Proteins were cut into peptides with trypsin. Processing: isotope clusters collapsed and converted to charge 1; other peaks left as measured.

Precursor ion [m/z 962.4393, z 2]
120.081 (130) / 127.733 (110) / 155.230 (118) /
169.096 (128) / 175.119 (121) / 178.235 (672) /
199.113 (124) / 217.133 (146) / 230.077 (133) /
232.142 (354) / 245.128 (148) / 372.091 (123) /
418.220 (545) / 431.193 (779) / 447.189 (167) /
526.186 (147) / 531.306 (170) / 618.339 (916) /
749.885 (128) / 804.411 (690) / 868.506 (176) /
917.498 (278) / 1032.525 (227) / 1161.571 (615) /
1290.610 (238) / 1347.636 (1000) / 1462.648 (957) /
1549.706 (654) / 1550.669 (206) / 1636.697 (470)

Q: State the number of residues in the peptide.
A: The peptide has 17 residues.

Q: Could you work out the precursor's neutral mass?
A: Evaluating 2 × (m/z − 1.00728) gives 1922.864 Da.

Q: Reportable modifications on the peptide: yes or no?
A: Yes, list deamidation on N6.

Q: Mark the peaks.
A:
  175.119 y1 +R
  232.142 y2 +G
  418.220 y3 +W
  531.306 y4 +L
  618.339 y5 +S
  804.411 y6 +W
  917.498 y7 +L
  1032.525 y8 +D
  1161.571 y9 +E
  1290.610 y10 +E
  1347.636 y11 +G
  1462.648 y12 +N(+0.98)
  1549.706 y13 +S
  169.096 b2-H2O

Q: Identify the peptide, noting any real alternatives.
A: VSTSSN(+0.98)GEEDLWSLWGR
Certainty: almost certain
Also possible: none in contention

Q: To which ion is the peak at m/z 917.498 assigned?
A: At m/z 917.498: y7, corresponding to the last 7 residues (LWSLWGR), charge 1+.

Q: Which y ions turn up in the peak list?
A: y1, y2, y3, y4, y5, y6, y7, y8, y9, y10, y11, y12 and y13.